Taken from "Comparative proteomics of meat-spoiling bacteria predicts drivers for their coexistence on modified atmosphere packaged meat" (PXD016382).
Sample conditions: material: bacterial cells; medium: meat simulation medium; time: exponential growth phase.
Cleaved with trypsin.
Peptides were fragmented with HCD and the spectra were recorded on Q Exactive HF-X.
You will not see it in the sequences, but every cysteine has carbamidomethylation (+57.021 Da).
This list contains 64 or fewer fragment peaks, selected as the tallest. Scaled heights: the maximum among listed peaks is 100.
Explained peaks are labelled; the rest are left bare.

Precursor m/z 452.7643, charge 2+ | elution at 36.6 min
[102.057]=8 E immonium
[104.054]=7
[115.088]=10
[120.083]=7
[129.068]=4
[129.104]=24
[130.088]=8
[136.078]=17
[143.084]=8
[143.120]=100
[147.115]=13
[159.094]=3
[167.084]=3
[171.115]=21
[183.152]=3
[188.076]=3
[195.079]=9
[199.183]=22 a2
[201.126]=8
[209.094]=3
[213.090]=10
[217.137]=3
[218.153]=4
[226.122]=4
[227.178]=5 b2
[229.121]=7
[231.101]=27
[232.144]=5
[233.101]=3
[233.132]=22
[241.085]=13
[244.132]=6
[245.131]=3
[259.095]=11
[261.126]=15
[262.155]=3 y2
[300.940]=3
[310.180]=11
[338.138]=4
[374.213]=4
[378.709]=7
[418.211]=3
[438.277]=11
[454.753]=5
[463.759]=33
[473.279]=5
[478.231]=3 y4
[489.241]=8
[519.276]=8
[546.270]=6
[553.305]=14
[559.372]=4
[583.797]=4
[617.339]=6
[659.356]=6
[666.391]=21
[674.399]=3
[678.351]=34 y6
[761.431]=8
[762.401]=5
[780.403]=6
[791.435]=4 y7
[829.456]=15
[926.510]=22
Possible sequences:
  IISLSESR (90%)
Modified residues: none; Chemical formula: C38H69N11O14; Precursor mass error: +12.7 ppm; Protein match: AIPR family protein (MX635_10180, A0AAW8RAR8); Species: Carnobacterium divergens; Precursor neutral mass: 903.514 Da
Probably mixed in: AVEEPYLDKYK, charge 3, m/z 452.24; its peaks: y1 147.115, b2 171.115, y2 310.180, y3 438.277, y4 553.305, y5 666.391, y6 829.456, y7 926.510